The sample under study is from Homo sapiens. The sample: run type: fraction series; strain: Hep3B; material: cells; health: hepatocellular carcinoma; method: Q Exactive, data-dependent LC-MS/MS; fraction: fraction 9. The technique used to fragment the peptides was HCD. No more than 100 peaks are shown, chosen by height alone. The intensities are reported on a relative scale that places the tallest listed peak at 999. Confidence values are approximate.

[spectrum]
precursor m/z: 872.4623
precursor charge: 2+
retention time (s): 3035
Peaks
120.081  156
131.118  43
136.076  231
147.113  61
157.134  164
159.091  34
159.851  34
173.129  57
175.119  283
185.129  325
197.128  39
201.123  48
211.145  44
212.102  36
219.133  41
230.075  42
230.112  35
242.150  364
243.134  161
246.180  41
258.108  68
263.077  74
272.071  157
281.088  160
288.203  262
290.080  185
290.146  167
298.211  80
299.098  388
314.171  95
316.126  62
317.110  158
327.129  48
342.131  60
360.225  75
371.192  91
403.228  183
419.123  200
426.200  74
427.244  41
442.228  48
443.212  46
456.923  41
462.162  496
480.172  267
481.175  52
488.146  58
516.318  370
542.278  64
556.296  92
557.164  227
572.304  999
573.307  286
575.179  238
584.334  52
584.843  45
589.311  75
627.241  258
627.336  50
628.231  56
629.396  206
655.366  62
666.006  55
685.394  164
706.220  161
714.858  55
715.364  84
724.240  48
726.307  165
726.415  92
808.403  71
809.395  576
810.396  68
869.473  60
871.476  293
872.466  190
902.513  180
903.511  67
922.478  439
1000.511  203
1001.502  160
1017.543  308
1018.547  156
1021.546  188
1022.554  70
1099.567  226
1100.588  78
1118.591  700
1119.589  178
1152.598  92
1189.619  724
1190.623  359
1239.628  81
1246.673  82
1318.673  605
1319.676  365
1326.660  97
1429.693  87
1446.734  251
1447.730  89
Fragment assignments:
y1 175.12
y2 290.15
y3 403.23
y4 516.32
y5 629.40
y7 902.51
y8 1017.54
y9 1118.59
y10 1189.62
y11 1318.67
y12 1446.73
b2 185.13
b3 298.21
y8-NH3 1000.51
y9-H2O 1100.59
y12-NH3 1429.69
y12-H2O++ 714.86
y12-NH3++ 715.36
a2 157.13
p++ 872.47
internal-LQE 371.19
internal-LQEA 442.23
y7 13C 903.51
y8 13C 1018.55
y9 13C 1119.59
y10 13C 1190.62
y11 13C 1319.68
y12 13C 1447.73
First choice: ALLQEATDC[+57.0215]LILLDR (prob. 90%)
PTMs: carbamidomethylation on C9
Calculated monoisotopic mass: 1742.9237 Da
Mass error: -7.8 ppm
Protein match: TELO2-interacting protein 2 (TTI2, Q6NXR4)
Residues: 453-467
Organism: Homo sapiens
Observed mass: 1742.910 Da